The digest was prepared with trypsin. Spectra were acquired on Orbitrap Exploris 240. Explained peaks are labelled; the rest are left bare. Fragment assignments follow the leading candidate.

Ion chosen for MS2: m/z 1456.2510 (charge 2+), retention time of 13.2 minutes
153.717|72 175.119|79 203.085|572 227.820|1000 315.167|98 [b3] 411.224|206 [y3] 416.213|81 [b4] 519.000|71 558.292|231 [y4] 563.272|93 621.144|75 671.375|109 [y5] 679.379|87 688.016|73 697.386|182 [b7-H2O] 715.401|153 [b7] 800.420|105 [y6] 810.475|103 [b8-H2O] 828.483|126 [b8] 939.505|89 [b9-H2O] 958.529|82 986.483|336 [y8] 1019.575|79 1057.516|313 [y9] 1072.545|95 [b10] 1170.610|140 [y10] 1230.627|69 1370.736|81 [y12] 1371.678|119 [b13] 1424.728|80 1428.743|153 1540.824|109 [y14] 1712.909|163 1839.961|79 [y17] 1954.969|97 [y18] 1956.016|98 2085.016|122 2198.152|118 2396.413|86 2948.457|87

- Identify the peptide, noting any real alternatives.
  DKATVTVIEDQGNLGSLLAGEEIFYTK
P(correct): 0.99

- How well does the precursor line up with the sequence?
  The calculated value is m/z 1456.2504, and the resulting error is +0.4 ppm.

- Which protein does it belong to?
  Major outer membrane protein (cmp, J9PEC4), residues 297 to 323.

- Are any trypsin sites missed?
  No cut occurred after K2, so the count is 1.